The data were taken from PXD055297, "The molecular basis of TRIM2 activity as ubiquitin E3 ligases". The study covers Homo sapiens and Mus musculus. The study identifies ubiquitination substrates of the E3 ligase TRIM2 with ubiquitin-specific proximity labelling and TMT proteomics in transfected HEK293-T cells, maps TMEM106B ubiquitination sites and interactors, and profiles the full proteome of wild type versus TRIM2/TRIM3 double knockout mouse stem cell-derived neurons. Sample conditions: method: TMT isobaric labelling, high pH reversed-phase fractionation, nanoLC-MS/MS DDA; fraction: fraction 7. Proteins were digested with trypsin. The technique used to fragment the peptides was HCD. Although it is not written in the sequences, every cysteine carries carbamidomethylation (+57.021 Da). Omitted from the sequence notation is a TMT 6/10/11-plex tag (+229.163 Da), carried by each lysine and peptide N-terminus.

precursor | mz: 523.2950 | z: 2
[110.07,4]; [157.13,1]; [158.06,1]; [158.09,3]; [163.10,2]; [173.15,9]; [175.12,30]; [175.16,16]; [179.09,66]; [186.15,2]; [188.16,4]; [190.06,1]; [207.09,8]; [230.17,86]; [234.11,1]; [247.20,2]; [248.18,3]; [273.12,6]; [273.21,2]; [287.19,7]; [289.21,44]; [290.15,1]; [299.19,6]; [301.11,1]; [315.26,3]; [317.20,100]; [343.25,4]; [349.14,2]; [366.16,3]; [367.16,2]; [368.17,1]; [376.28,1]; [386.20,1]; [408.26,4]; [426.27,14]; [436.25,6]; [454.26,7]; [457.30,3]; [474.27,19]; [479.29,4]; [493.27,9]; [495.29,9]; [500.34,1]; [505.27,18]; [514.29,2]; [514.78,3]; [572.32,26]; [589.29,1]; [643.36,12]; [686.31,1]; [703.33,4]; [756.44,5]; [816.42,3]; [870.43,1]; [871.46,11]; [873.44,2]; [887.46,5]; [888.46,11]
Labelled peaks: y1 at 175.12, y2 at 290.15, y4 at 474.27, y5 at 589.29, y6 at 703.33, b1 at 343.25, b2 at 457.30, b3 at 572.32, b4 at 643.36, b5 at 756.44, b6 at 871.46, y1-NH3 at 158.09, y2-NH3 at 273.12, y3-NH3 at 386.20, y6-NH3 at 686.31, a1 at 315.26, parent-H2O 2+ at 514.29, parent-NH3 2+ at 514.78, internal NDA at 301.11, cleaved tag at 230.17
Suggested sequence: LNDALDR
Certainty: 0.99
Chemical formula: C41[13C]4H77N12[15N]O15
Calculated mass: 1044.5767 Da
Mass error: -1.2 ppm
Bond coverage: 6 of 6
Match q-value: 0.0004
Observed mass: 1044.575 Da
Residues whose order the peaks leave open: none